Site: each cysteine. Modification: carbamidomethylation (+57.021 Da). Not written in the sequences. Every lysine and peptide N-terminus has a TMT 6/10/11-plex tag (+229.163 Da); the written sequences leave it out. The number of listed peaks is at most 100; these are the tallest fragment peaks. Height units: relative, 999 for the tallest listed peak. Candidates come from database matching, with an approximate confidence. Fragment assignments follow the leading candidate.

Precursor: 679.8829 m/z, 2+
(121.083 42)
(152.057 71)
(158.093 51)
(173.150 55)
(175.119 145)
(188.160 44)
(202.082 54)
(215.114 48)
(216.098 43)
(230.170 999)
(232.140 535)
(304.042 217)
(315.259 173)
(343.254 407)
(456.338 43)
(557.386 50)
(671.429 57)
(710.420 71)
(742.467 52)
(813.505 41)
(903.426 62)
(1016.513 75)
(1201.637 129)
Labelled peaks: 175.119: y1 +R | 232.140: y2 +G | 903.426: y10 | 1016.513: y11 +I | 343.254: b1 +I | 456.338: b2 +I | 557.386: b3 +T | 671.429: b5 +GG | 742.467: b6 +A | 813.505: b7 +A | 158.093: y1-17 | 215.114: y2-17 | 315.259: a1 | 216.098: int TGG | 230.170: tag ion
Leading candidate: IITGGAAAQDGR (99%)
Modified residues: only the fixed ones; Error: -0.3 ppm; Intensity explained: 80%; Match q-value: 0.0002; Precursor neutral mass: 1357.751 Da; Order not fixed by the main ion series: A8-D10

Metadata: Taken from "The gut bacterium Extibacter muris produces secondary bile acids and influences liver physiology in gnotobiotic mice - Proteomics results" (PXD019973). The sample is from Mus musculus. Sample details: material: liver. Proteins were cut into peptides with trypsin. Acquisition was done on Q Exactive HF.